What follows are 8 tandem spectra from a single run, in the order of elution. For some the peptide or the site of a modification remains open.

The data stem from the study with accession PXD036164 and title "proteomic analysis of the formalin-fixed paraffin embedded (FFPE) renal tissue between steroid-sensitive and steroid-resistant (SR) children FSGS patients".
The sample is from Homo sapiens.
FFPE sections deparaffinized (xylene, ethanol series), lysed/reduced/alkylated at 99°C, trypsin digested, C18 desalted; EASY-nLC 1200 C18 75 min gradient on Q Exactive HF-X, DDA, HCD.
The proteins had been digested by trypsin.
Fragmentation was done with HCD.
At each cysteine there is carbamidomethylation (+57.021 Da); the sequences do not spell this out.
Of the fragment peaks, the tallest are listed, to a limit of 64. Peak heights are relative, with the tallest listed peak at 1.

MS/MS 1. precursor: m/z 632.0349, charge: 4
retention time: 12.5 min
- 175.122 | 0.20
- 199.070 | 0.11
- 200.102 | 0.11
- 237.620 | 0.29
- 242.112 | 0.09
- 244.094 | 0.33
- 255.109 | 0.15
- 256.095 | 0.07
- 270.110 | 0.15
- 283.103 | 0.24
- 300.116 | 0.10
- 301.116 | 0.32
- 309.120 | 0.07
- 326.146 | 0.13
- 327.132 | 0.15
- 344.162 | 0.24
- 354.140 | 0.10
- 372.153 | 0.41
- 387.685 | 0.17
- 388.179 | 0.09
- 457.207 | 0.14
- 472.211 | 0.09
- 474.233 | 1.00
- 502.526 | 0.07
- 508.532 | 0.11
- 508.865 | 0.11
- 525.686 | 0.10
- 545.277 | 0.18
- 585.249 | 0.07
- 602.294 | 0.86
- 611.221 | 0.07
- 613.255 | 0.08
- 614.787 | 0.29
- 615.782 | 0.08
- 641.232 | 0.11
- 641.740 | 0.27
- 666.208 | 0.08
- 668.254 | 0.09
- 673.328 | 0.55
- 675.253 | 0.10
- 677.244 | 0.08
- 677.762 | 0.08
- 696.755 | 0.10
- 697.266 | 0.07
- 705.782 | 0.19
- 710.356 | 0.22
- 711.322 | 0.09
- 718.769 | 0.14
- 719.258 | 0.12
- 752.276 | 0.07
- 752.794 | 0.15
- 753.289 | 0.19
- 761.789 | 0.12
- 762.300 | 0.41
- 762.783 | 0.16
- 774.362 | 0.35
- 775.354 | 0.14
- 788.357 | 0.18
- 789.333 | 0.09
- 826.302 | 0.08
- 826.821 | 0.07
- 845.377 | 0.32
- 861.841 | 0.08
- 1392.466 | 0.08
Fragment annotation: y(1) +R at 175.12; y(7) at 774.36; y(7)++ at 387.69; b(3) +GDA at 244.09; b(4) +G at 301.12; b(4)-H2O at 283.10
Sequence: GDAGPAGP[Oxidation]KGEP[Oxidation]GSP[Oxidation]GENGAP[Oxidation]GQM[Oxidation]GPR [0.15]; GDAGP[Oxidation]AGPKGEP[Oxidation]GSP[Oxidation]GENGAP[Oxidation]GQM[Oxidation]GPR [0.15]
The fragments leave the site open.
Observed mass: 2524.110 Da

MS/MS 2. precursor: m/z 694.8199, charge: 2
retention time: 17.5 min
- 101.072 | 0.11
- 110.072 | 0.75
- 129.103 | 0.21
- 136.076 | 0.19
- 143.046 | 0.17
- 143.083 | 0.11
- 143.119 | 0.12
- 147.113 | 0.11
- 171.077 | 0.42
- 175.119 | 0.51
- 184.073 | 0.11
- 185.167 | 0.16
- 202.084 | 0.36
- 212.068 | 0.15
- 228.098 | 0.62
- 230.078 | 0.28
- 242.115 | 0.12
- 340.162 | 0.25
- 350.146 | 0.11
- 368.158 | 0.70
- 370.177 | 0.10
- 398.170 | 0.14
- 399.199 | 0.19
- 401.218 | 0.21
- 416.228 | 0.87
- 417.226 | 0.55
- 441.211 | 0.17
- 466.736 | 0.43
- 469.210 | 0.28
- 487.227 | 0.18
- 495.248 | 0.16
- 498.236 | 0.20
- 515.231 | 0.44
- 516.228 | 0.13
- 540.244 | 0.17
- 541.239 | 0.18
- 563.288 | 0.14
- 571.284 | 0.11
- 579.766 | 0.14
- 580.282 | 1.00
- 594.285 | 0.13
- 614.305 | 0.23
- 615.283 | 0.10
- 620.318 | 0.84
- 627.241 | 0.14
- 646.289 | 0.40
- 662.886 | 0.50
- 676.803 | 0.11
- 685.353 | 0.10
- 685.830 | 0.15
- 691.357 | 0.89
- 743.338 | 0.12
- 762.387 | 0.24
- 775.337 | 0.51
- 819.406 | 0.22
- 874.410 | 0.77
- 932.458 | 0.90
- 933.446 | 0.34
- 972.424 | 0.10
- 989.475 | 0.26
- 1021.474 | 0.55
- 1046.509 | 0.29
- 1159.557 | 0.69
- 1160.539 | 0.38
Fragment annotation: y(1) +R at 175.12; y(4) +AGN at 417.23; y(7) +GGD at 646.29; y(8) +E at 775.34; y(9) +V at 874.41; y(10) +F at 1021.47; y(11)++ +H at 579.77; b(3) +[Formyl]-TTH at 368.16; b(4) +F at 515.23; b(5) +V at 614.31; b(6) +E at 743.34; b(9) +GGD at 972.42; b(3)-H2O at 350.15; a(3) at 340.16; int. GGD at 230.08; imm H at 110.07
Sequence: [Formyl]-TTHFVEGGDAGNR [0.70]; TT[Formyl]HFVEGGDAGNR [0.10]; T[Formyl]THFVEGGDAGNR [0.10]
The fragments leave the site open.
Observed mass: 1387.625 Da

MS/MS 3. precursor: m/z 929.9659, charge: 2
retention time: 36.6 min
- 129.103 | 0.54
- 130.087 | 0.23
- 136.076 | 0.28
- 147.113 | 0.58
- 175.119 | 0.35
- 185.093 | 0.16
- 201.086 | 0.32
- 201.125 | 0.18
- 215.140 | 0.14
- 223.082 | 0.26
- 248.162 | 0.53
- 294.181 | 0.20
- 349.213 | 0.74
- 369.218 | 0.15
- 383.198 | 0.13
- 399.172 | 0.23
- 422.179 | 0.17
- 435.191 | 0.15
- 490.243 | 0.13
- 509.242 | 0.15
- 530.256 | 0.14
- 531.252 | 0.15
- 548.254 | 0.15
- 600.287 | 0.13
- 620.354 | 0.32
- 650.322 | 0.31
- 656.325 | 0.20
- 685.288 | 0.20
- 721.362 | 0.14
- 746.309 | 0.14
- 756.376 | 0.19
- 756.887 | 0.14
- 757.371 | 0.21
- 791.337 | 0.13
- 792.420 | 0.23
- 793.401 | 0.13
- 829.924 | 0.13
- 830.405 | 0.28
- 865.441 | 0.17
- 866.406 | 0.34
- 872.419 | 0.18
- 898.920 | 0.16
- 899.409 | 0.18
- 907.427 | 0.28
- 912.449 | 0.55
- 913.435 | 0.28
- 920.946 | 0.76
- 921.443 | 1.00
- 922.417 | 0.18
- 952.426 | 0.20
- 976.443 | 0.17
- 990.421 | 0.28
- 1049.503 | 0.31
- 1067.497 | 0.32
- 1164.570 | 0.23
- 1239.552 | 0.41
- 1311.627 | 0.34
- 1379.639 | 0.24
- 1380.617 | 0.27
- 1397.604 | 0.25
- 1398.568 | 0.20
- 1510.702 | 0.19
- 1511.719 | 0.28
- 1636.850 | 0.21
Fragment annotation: nothing assigned
Sequence: not identified
Observed mass: 1857.917 Da

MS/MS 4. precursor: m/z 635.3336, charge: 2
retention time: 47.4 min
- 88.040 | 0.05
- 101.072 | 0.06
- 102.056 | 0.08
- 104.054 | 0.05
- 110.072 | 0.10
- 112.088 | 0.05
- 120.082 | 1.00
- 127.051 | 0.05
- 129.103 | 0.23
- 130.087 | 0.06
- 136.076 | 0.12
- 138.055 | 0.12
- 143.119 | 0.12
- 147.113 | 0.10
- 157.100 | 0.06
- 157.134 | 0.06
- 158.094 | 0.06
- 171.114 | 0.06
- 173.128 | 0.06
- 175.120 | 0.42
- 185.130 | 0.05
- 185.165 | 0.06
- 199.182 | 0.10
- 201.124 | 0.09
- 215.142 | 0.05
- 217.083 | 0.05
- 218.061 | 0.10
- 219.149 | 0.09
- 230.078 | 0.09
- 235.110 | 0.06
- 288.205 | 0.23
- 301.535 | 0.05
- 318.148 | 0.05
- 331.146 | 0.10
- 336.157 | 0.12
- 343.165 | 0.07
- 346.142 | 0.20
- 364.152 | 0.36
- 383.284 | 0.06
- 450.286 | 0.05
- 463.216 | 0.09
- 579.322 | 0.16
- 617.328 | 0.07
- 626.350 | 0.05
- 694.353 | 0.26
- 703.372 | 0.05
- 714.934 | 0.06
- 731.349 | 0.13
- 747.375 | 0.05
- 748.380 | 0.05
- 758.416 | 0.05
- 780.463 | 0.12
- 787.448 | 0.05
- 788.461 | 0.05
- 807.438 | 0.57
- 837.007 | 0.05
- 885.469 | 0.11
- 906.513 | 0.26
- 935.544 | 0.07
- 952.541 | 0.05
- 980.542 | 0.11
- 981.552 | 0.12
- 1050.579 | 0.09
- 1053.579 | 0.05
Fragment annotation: y(1) +R at 175.12; y(3) +FK at 450.29; y(4) +E at 579.32; y(5) +D at 694.35; y(6) +L at 807.44; y(7) +V at 906.51; y(8) +F at 1053.58; b(2) +[Formyl]-ST at 217.08; b(3) +F at 364.15; b(4) +V at 463.22; y(1)-NH3 at 158.09; b(3)-H2O at 346.14; a(1) at 88.04; a(3) at 336.16; imm E at 102.06; imm R-NH3 at 112.09; imm F at 120.08
Sequence: [Formyl]-STFVLDEFKR [0.85]
PTMs: formylation on the N-terminus; Precursor mass error: +9.9 ppm; Observed mass: 1268.653 Da

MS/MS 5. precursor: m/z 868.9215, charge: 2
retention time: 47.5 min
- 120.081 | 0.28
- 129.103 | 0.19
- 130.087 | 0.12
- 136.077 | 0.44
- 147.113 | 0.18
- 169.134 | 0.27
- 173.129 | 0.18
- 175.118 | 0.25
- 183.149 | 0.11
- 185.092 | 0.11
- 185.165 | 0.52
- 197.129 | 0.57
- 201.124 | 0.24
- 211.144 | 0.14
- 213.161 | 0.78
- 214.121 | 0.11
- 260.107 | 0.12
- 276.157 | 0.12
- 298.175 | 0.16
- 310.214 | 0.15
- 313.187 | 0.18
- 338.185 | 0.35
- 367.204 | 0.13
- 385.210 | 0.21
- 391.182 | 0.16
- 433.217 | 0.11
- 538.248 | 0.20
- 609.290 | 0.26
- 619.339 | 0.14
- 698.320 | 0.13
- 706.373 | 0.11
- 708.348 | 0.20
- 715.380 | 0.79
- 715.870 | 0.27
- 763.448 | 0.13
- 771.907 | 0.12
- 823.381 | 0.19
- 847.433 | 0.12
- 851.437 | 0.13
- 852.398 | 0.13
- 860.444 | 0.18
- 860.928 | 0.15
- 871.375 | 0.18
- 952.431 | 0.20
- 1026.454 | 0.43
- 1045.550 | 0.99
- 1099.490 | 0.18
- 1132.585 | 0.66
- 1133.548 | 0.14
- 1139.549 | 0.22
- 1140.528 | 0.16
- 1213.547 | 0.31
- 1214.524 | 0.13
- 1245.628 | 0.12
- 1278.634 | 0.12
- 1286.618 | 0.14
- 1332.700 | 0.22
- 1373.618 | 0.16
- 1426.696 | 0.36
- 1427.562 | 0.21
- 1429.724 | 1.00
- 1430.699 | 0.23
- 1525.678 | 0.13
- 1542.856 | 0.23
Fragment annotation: y(1) +R at 175.12; y(2) +Y at 338.19; y(6) at 698.32; y(9) +K[Formyl]GD at 1026.45; y(10) +I at 1139.55; y(11) +F at 1286.62; y(12) +S at 1373.62; b(2) +SL at 201.12; b(4)-H2O at 433.22; a(2) at 173.13; imm F at 120.08; imm Y at 136.08
Sequence: SLYSFIK[Formyl]GDTSGDYR [0.90]
PTMs: formylation on K7; Precursor mass error: +13.3 ppm; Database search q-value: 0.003; Observed mass: 1735.828 Da

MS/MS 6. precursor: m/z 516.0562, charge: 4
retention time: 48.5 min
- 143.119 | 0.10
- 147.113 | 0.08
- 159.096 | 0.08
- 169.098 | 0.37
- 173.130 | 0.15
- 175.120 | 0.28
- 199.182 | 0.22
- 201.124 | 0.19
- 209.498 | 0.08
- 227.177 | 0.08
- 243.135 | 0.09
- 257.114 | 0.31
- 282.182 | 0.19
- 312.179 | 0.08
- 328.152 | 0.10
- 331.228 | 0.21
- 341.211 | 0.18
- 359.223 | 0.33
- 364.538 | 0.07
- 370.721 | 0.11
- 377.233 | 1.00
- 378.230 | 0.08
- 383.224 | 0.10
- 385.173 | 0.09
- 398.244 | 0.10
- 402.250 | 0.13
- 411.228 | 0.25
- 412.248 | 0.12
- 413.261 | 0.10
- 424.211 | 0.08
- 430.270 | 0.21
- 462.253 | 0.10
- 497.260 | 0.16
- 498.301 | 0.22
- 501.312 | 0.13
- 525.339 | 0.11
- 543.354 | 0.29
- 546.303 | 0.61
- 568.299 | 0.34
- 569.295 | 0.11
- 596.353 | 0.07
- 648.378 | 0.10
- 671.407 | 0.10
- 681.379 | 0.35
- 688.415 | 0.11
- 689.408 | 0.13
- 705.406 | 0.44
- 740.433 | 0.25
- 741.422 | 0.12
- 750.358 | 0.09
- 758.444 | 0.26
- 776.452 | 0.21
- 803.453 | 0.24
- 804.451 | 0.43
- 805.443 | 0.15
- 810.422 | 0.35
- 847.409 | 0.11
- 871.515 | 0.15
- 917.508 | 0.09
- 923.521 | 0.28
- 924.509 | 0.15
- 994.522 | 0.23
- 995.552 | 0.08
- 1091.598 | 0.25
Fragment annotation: y(1) +R at 175.12; y(2) +H at 312.18; y(4) +NA at 497.26; y(5) +A at 568.30; y(6) +I at 681.38; y(7) +E at 810.42; y(8) +L at 923.52; y(8)++ at 462.25; y(10) +PA at 1091.60; y(10)++ at 546.30; y(10)+++ at 364.54; b(4) at 430.27; b(5) +I at 543.35; b(6) +Q at 671.41; b(7) +S at 758.44; b(8) +I at 871.52; b(4)-H2O at 412.25; b(5)-H2O at 525.34; b(7)-H2O at 740.43; b(7)-NH3 at 741.42; b(7)-H2O++ at 370.72; int. PAL at 282.18; int. PALE at 411.23
Sequence: K[Methyl]ISSIQSIVPALEIANAHR [0.90]
PTMs: methylation on K1; Precursor mass error: +10.4 ppm; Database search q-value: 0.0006; Observed mass: 2060.196 Da

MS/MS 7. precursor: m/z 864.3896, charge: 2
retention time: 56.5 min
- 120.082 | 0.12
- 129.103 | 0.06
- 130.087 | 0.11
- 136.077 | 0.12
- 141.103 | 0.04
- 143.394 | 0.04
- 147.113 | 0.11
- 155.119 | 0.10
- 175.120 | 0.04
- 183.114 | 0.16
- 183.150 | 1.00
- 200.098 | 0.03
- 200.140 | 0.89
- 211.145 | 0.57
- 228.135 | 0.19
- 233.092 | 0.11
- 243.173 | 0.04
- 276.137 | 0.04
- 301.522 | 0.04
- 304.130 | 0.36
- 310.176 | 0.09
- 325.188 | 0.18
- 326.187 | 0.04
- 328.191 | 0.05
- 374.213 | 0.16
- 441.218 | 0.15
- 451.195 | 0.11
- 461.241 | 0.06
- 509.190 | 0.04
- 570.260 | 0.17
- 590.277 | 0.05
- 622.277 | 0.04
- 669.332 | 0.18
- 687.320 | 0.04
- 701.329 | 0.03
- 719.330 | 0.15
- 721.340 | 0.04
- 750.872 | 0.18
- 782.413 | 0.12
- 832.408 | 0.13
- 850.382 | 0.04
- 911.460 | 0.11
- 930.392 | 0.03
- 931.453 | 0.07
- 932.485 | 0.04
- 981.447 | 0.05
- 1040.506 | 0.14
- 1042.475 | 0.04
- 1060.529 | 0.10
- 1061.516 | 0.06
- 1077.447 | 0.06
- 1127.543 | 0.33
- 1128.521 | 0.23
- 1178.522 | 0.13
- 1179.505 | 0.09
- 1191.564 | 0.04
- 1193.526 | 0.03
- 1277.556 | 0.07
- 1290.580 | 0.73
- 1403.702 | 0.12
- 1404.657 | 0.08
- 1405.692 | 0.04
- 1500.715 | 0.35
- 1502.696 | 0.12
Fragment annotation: y(1) +K at 147.11; y(8) at 930.39; y(9) +F at 1077.45; y(11) +VT at 1277.56; b(2) +[Formyl]-GF at 233.09; b(3) +A at 304.13; b(4) +F at 451.20; y(1)-H2O at 129.10; y(1)-NH3 at 130.09; a(3) at 276.14; imm F at 120.08
Sequence: [Formyl]-GFAFVTFDDHDSVDK [0.35]
Observed mass: 1726.765 Da

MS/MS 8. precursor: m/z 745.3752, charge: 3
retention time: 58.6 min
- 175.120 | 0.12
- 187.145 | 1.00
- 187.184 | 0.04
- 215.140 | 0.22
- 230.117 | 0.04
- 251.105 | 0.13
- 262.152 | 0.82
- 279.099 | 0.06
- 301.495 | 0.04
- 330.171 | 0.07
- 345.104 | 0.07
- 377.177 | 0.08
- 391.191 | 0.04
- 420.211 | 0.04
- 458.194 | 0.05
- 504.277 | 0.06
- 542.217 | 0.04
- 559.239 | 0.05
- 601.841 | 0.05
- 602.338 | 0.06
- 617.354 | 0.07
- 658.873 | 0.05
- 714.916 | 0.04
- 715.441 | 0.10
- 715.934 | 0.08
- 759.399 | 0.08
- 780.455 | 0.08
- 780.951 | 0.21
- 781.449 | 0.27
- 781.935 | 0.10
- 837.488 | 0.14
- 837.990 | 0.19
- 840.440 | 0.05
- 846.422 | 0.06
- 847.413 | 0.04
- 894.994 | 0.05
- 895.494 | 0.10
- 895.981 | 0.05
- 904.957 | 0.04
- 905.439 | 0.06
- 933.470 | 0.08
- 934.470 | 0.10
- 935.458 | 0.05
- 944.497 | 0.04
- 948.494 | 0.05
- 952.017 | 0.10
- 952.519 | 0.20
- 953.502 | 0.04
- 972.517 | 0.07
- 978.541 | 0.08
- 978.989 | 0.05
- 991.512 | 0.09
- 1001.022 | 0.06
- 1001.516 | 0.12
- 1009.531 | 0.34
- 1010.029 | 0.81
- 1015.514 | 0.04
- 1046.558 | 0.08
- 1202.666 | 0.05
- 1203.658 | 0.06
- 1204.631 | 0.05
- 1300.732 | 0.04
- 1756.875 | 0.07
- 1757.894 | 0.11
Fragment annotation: nothing assigned
Sequence: no peptide assigned
Observed mass: 2233.104 Da